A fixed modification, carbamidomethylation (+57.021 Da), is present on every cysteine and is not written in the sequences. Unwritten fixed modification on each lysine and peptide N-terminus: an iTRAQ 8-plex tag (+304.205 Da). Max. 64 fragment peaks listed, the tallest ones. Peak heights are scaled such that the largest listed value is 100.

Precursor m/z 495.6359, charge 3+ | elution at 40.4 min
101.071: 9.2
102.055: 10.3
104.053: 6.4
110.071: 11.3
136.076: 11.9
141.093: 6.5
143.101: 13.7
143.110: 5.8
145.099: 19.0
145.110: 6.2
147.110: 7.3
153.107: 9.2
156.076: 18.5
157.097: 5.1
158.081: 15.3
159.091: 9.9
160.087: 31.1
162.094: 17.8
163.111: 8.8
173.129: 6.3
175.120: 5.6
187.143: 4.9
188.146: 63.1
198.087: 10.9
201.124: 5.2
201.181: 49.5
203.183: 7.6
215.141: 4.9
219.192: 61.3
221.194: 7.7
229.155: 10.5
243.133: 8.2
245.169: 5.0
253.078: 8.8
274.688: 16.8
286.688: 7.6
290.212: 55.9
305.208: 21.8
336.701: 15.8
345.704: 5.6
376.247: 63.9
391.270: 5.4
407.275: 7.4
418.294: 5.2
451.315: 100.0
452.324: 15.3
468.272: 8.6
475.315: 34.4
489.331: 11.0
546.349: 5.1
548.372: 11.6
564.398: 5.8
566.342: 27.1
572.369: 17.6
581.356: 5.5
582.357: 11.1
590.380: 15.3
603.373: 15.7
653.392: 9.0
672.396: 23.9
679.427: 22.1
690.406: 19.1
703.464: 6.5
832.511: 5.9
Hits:
* AITLEAMK (prob. 0.99)
Elemental formula: C52[13C]14H117N15[15N]2O18S; Precursor mass error: -2.3 ppm; Intensity explained: 26%; Bonds covered: 7 of 7; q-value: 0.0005; Specificity: one end was not made by the enzyme; Residues the ladder does not order: none
Assigned peaks: 102.055 immonium E; 104.053 immonium M; 305.208 intact tag; 376.247 b1; 451.315 y1; 489.331 b2; 572.369 b3-H2O; 582.357 y2; 590.380 b3; 653.392 y3; 703.464 b4; 832.511 b5

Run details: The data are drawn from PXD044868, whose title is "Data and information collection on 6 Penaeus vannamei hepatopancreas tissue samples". The biological source of the sample is Penaeus vannamei. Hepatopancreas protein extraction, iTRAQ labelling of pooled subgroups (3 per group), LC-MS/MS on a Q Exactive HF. Conditions of this sample: material: hepatopancreas; treatment: white spot syndrome virus infection; time: 12 h post infection. The digest was prepared with trypsin. Instrument for these spectra: Q Exactive HF.